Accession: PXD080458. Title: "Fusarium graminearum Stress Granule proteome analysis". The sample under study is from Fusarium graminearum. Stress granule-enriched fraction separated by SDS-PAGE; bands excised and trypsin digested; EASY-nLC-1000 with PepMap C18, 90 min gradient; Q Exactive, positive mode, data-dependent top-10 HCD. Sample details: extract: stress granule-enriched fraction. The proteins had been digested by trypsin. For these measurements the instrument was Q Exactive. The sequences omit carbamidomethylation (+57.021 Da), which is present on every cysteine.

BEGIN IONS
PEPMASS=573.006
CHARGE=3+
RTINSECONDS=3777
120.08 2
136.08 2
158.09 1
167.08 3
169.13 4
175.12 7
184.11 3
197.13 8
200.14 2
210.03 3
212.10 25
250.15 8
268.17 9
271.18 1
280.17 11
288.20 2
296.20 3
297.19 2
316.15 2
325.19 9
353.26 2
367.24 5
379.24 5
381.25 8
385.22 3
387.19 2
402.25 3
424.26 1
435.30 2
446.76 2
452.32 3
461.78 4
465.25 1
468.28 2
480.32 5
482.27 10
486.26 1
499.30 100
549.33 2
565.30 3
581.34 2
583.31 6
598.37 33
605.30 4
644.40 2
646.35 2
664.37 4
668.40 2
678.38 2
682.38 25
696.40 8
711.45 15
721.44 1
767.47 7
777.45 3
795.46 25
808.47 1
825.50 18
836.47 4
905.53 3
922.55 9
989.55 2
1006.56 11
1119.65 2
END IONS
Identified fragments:
ion	m/z
y1 +R	175.12
y2 +L	288.20
y3 +N	402.25
y4 +P	499.30
y4++	250.15
y5 +V	598.37
y6 +I	711.45
y7 +N	825.50
y8 +P	922.55
y8++	461.78
b2 +VP	197.13
b3 +V	296.20
b4 +A	367.24
b5 +L	480.32
b7 +SD	682.38
b8 +L	795.46
b10 +PN	1006.56
b11 +I	1119.65
y1-NH3	158.09
y2-NH3	271.18
y3-NH3	385.22
y4-NH3	482.27
y5-NH3	581.34
y7-NH3	808.47
y8-NH3	905.53
b7-H2O	664.37
b8-H2O	777.45
a2	169.13
a5	452.32
a8	767.47
PN-CO internal	184.11
PN internal	212.10
PVA internal	268.17
LSD internal	316.15
LPN internal	325.19
PVAL internal	381.25
ALSD internal	387.19
PNIV internal	424.26
PVALS internal	468.28
PVALSD internal	583.31
Candidate peptides:
1. VPVALSDLPNIVPNLR (prob. 99%)
Molecular formula: C78H133N21O22; Calculated mass: 1715.9934 Da; Explained intensity: 85%; Organism: Gibberella zeae; Order taken from the database: V1-P2, S6-D7